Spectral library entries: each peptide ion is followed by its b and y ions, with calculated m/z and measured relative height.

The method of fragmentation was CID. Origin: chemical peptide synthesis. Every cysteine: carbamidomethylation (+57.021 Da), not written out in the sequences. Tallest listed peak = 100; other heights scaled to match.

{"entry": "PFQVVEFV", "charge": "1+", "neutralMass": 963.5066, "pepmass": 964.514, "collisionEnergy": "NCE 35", "mz": [373.187,472.255,571.324,700.366,720.393,847.435,867.461], "intensity": [14,21,30,54,3,100,1], "label": ["b3","b4","b5","b6","y6","b7","y7"]}

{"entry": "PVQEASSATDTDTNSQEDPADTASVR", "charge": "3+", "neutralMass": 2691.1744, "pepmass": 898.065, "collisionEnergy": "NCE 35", "mz": [274.187,324.669,325.187,361.219,408.714,432.257,454.230,466.228,525.267,530.749,533.304,594.778,612.299,638.294,648.331,695.316,699.331,719.368,745.840,770.368,803.353,816.421,853.877,871.416,911.390,931.448,961.914,986.443,997.433,1040.949,1060.491,1084.465,1087.490,1119.983,1184.505,1188.549,1202.517,1275.581,1303.565,1389.624,1417.608,1490.672,1504.640,1761.741,1876.768], "intensity": [8,5,8,24,11,16,5,3,21,8,24,16,16,34,34,18,16,13,26,37,18,100,76,58,3,95,16,34,8,11,45,26,32,3,8,21,29,8,16,5,21,3,5,5,13], "label": ["y2","y6²⁺","b3","y3","y8²⁺","y4","b4","y9²⁺","b5","y10²⁺","y5","y11²⁺","b6","y12²⁺","y6","y13²⁺","b7","y7","y14²⁺","b8","y15²⁺","y8","y16²⁺","b9","y17²⁺","y9","y18²⁺","b10","y19²⁺","y20²⁺","y10","y21²⁺","b11","y22²⁺","y23²⁺","y11","b12","y12","b13","y13","b14","y14","b15","b17","b18"]}

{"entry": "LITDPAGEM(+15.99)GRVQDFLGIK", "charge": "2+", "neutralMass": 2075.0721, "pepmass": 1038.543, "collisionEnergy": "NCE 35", "mz": [577.371,692.398,797.404,817.422,820.456,874.935,908.949,919.525,925.459,965.491,1279.683,1384.689,1499.716,1759.868], "intensity": [14,1,1,100,1,3,4,1,3,4,1,1,11,3], "label": ["y5","y6","b8","y15²⁺","y7","y16²⁺","b17²⁺","y8","y17²⁺","b18²⁺","y11","b13","b14","b16"]}

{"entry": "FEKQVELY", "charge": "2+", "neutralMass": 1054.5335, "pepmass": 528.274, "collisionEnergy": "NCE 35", "mz": [182.081,277.118,295.165,381.195,405.213,424.208,437.737,533.272,632.340,651.335,761.383,779.430,874.467,908.472], "intensity": [44,19,40,8,3,36,69,2,29,4,67,38,100,3], "label": ["y1","b2","y2","b6²⁺","b3","y3","b7²⁺","b4","b5","y5","b6","y6","b7","y7"]}

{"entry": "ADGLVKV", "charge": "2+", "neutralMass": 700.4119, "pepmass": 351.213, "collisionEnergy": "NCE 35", "mz": [118.086,187.071,244.093,246.181,258.181,292.674,315.695,345.250,357.177,456.245,458.334,515.355,584.340,630.382], "intensity": [19,44,8,28,3,10,2,90,8,24,7,100,32,7], "label": ["y1","b2","b3","y2","y5²⁺","b6²⁺","y6²⁺","y3","b4","b5","y4","y5","b6","y6"]}

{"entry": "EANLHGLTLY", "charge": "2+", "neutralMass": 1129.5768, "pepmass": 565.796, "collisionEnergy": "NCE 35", "mz": [182.081,201.087,295.165,311.651,315.130,396.213,418.717,428.214,465.756,475.259,509.297,703.377,735.378,836.426,930.504,949.510], "intensity": [78,4,59,7,19,44,11,44,19,81,48,11,70,52,11,100], "label": ["y1","b2","y2","b6²⁺","b3","y3","b8²⁺","b4","y8²⁺","b9²⁺","y4","y6","b7","b8","y8","b9"]}